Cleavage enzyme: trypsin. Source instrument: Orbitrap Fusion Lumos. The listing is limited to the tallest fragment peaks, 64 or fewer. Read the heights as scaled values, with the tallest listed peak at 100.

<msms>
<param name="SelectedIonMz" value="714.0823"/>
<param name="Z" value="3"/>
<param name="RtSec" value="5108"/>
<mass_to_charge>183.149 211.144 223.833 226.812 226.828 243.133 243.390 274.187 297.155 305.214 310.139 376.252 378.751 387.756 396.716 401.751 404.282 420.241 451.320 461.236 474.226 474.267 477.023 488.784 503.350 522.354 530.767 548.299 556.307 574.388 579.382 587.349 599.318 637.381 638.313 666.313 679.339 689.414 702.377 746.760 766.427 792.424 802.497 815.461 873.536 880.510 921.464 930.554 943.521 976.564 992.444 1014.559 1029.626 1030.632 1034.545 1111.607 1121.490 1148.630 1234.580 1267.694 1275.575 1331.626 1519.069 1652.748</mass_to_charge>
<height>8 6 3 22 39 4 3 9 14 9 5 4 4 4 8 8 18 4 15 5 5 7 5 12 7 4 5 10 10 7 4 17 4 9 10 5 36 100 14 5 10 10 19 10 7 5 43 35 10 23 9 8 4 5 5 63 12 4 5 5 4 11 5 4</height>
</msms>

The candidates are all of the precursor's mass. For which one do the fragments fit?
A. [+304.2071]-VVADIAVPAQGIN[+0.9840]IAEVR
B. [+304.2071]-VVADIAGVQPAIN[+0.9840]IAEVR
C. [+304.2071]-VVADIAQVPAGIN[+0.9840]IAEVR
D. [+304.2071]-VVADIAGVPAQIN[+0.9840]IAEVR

Best fit: D

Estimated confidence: 99%
Explained peaks:
274.19	y2
297.16	PAQ internal
305.21	whole tag
404.28	b1
474.27	y4
503.35	b2
556.31	y10(2+)
574.39	b3
587.35	y5
689.41	b4
702.38	y6
802.50	b5
815.46	y7
873.54	b6
930.55	b7
943.52	y8
1014.56	y9
1029.63	b8
1030.63	b8 13C
1111.61	y10
1267.69	y12